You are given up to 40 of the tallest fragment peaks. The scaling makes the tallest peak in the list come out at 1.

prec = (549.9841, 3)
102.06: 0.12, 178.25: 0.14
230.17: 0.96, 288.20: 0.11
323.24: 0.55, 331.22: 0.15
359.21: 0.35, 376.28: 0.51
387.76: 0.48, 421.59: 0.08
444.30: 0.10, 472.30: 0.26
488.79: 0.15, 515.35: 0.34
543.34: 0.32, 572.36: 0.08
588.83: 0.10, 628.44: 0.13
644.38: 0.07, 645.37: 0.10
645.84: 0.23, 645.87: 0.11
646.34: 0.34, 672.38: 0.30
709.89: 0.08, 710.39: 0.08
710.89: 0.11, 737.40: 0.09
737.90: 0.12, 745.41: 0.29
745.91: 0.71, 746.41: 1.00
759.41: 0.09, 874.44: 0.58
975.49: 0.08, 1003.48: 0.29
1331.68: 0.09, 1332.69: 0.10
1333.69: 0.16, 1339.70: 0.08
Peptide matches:
1. (tmt)-ELAESDEIRK(tmt) - very high, 99%
PTMs: a TMT 6/10/11-plex tag on the N-terminus and a TMT 6/10/11-plex tag on K10 | Formula: C65[13C]8H124N16[15N]2O24 | Monoisotopic mass: 1646.9245 Da | Explained intensity: 61% | Bond coverage: 8 of 9 | Protein match: ABC transporter related (Dhaf_4922, B8G0I0) | Measured neutral mass: 1646.930 Da
Assigned peaks: 102.06 immonium E; 230.17 whole tag; 323.24 y3++; 331.22 a1; 359.21 b1; 376.28 y1; 387.76 y4++; 444.30 a2; 472.30 b2; 488.79 y6++; 515.35 y2-NH3; 543.34 b3; 588.83 y8++; 628.44 y3-NH3; 644.38 a4; 645.37 y9++; 645.87 y9++ M+1; 672.38 b4; 759.41 b5; 874.44 b6; 975.49 a7; 1003.48 b7

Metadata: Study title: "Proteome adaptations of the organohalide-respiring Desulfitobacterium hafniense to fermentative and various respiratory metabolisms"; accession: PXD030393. Species: Desulfitobacterium hafniense DCB-2. Sample details: strain: DCB-2; material: cells; extract: OFF-Gel peptide fraction; fraction: 01. Protein cleavage by trypsin. Fragment spectra were generated by HCD and measured on Orbitrap Fusion Lumos.